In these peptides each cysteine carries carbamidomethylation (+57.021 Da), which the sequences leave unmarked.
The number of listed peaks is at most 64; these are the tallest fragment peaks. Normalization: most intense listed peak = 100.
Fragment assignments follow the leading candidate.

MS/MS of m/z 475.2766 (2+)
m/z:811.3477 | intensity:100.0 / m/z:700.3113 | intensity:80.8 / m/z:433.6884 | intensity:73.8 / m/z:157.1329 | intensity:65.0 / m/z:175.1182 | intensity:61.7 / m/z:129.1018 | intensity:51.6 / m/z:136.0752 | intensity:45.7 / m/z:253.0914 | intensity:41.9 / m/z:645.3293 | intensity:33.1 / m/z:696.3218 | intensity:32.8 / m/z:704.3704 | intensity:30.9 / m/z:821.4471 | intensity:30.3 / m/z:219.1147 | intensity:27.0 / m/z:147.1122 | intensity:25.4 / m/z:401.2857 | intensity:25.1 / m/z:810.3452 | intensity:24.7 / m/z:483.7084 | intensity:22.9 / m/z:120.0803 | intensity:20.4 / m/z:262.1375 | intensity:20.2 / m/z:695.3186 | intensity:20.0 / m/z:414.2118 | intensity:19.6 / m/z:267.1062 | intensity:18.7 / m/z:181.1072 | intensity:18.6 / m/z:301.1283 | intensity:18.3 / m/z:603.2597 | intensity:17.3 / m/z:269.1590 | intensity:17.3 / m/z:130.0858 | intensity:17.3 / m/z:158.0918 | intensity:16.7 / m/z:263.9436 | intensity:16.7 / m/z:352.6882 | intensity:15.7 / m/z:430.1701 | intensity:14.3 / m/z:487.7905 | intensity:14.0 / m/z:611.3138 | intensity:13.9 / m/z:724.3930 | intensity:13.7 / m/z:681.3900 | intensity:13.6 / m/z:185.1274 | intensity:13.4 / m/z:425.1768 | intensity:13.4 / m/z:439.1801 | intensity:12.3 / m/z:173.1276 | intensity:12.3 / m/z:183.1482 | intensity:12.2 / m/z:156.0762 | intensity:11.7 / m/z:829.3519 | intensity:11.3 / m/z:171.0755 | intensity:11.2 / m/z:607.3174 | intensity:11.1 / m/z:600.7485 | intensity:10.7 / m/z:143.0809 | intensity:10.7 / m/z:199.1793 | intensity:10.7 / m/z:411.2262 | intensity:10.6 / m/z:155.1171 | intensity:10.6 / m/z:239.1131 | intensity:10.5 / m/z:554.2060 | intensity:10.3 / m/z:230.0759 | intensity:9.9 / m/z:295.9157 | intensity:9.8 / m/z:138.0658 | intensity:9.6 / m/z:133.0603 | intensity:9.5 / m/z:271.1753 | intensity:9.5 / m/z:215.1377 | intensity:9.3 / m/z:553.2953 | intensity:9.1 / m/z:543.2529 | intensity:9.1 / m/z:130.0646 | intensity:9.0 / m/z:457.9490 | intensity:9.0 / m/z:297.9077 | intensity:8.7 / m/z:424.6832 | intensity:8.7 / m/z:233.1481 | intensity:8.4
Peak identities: 269.1590 is y2 +HL, 611.3138 is y5 +NID, 724.3930 is y6 +L, 821.4471 is y7 +P, 411.2262 is y7(2+), 681.3900 is b6
Shortlist:
  KPLNIDHL, 75%
  another sequence or form, 25%
Precursor neutral mass: 948.539 Da

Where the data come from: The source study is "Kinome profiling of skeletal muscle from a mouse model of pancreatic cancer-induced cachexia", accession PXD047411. The analysed material came from Mus musculus. The sample: strain: C57BL/6J; material: quadriceps muscle; extract: multiplexed kinase inhibitor bead enrichment. Digest: trypsin. The mass spectrometer used was Q Exactive HF, with HCD as the fragmentation method.